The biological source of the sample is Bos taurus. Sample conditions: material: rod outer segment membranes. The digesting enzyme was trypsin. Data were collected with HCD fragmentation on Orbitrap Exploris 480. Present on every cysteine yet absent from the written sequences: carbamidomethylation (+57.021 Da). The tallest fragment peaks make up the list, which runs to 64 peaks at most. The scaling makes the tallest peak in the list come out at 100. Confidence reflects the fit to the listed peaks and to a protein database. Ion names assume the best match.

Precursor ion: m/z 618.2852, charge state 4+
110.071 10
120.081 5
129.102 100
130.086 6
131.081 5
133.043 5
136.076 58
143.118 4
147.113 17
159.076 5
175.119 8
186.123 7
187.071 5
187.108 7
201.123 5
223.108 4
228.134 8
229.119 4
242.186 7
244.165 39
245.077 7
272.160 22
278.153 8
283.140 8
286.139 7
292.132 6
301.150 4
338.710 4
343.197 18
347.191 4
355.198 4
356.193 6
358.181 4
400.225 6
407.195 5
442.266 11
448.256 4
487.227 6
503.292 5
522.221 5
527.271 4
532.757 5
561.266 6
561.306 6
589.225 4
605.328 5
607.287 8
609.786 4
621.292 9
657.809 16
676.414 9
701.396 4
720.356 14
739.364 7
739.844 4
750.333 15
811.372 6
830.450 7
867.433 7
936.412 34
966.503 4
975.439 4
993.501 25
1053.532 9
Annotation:
| m/z | ion |
|---|---|
| 147.113 | y1 |
| 244.165 | y2 |
| 187.108 | y3++ |
| 867.433 | y7 |
| 966.503 | y8 |
| 1053.532 | y9 |
| 527.271 | y9++ |
| 607.287 | y10++ |
| 657.809 | y11++ |
| 811.372 | y14++ |
| 343.197 | b3 |
| 442.266 | b4 |
| 605.328 | b5 |
| 720.356 | b6 |
| 129.102 | y1-H2O |
| 130.086 | y1-NH3 |
| 355.198 | y3-H2O |
| 975.439 | b9-H2O |
| 110.071 | immonium H |
| 133.043 | immonium C(cam) |
| 136.076 | immonium Y |
Shortlist: {"KVDVYDEGSYTCSVQTQHEPK": 0.99}
Modified residues: only the fixed ones | Elemental formula: C105H160N28O39S | Calculated monoisotopic mass: 2469.1118 Da | Error: -0.1 ppm | Bond coverage: 13 of 20 | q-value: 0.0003 | From protein: Limbic system associated membrane protein (LSAMP, A0A3Q1MYV4) | Location: 100-120 | Specificity: one end was not made by the enzyme | Residues whose order the peaks leave open: K1-D3, G8-Y10, Q15-H18